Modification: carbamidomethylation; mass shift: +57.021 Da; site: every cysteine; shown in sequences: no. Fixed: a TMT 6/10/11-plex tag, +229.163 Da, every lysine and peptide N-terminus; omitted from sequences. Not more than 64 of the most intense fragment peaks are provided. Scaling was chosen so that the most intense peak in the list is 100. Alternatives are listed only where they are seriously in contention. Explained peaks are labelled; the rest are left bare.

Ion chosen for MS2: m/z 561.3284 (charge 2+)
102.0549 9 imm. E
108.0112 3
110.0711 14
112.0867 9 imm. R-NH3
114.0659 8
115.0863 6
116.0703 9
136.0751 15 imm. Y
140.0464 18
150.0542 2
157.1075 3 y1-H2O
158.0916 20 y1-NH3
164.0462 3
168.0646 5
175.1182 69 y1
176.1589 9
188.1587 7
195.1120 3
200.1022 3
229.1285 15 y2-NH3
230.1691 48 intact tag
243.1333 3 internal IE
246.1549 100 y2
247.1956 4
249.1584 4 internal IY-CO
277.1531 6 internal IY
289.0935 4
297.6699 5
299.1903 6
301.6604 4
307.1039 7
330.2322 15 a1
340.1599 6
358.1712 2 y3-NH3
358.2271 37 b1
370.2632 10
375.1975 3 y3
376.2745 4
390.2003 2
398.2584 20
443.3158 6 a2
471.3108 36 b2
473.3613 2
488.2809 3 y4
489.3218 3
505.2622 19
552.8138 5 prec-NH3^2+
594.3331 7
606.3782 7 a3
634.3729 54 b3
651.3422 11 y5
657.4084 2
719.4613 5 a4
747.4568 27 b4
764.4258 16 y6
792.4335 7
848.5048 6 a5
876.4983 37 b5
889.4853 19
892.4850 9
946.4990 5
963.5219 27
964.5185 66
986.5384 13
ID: QIYIEAR
Estimated confidence: tentative
Lower-ranked matches: QIYLEAR (speculative)
The I/L forms fit the peaks equally well.
Precursor neutral mass: 1120.642 Da

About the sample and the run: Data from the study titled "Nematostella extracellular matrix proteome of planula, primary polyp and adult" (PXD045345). Sample source (organism): Nematostella vectensis. Sample conditions: material: decellularized mesoglea (extracellular matrix). Digest: trypsin. What were the spectra measured on? Q Exactive.